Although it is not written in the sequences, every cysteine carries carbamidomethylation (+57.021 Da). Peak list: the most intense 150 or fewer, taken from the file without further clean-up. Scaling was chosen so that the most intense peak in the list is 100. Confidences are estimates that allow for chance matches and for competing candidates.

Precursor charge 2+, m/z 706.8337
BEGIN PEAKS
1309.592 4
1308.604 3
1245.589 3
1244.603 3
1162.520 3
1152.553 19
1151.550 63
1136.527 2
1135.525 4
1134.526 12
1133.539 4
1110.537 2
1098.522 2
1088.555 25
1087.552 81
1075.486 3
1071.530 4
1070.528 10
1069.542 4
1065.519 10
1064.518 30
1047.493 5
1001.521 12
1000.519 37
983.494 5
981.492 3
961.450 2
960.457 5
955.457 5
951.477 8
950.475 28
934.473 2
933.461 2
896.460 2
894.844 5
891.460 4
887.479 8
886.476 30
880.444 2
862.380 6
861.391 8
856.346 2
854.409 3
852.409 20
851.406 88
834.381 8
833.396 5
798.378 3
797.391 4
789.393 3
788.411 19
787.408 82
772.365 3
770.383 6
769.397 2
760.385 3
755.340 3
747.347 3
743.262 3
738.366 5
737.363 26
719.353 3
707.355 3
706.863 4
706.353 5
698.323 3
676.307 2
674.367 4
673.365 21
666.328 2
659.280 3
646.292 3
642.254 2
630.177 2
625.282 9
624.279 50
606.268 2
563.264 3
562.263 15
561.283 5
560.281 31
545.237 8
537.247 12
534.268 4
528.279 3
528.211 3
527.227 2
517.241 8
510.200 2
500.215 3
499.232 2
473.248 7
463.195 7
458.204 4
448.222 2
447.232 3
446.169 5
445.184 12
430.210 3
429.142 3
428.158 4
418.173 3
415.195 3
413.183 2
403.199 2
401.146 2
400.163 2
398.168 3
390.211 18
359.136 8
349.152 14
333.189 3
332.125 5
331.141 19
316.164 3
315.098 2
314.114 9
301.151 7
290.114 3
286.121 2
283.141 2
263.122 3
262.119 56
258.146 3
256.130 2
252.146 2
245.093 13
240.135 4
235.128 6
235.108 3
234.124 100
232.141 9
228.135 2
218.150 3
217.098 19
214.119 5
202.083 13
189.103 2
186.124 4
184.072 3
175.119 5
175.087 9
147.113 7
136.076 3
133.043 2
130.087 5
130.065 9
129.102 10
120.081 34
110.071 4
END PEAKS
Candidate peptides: {"NFSNVNLSM[+15.9949]GTGR": 0.99}
Formula: C57H93N19O21S | Precursor error: +1.0 ppm | Share of listed intensity explained: 80% | Bonds covered: 11 of 12 | Observed mass: 1411.653 Da | Order not fixed by the main ion series: N1-F2
Assignments: 120.081: imm. F, 175.119: y1, 184.072: int. SN-H2O, 186.124: int. NV-CO, 202.083: int. SN, 214.119: int. NV, 217.098: int. FS-H2O, 228.135: int. NL, 232.141: y2, 234.124: a2, 235.108: int. FS, 235.128: a2 M+1, 245.093: b2-NH3, 262.119: b2, 263.122: b2 M+1, 283.141: int. SNV-H2O, 301.151: int. SNV, 316.164: y3-NH3, 331.141: b3-H2O, 332.125: b3-NH3, 333.189: y3, 349.152: b3, 390.211: y4, 415.195: int. SNVN, 445.184: b4-H2O, 446.169: b4-NH3, 448.222: int. FSNV, 463.195: b4, 473.248: y5-CH4SO, 534.268: a5, 537.247: y5, 545.237: b5-NH3, 560.281: y6-CH4SO, 561.283: y6-CH4SO M+1, 562.263: b5, 563.264: b5 M+1, 606.268: y6-H2O, 624.279: y6, 625.282: y6 M+1, 659.280: b6-NH3, 673.365: y7-CH4SO, 674.367: y7-CH4SO M+1, 676.307: b6, 698.323: precursor-NH3++, 719.353: y7-H2O, 737.363: y7, 738.366: y7 M+1, 772.365: b7-NH3, 787.408: y8-CH4SO, 788.411: y8-CH4SO M+1, 789.393: b7, 833.396: y8-H2O, 834.381: y8-NH3, 851.406: y8, 852.409: y8 M+1, 886.476: y9-CH4SO, 887.479: y9-CH4SO M+1, 950.475: y9, 951.477: y9 M+1, 1000.519: y10-CH4SO, 1001.521: y10-CH4SO M+1, 1047.493: y10-NH3, 1064.518: y10, 1065.519: y10 M+1, 1087.552: y11-CH4SO, 1088.555: y11-CH4SO M+1, 1133.539: y11-H2O, 1134.526: y11-NH3, 1135.525: y11-NH3 M+1, 1136.527: y11-NH3 M+2, 1151.550: y11, 1152.553: y11 M+1

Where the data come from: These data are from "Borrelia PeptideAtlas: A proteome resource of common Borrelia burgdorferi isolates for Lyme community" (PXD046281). The sample was obtained from Borreliella burgdorferi. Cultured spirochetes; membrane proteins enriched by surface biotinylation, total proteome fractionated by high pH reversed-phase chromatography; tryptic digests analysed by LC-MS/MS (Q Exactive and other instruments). The sample: run type: fraction series; strain: B31-5A4; extract: total proteome, high pH reversed-phase fractionation; fraction: fraction 7.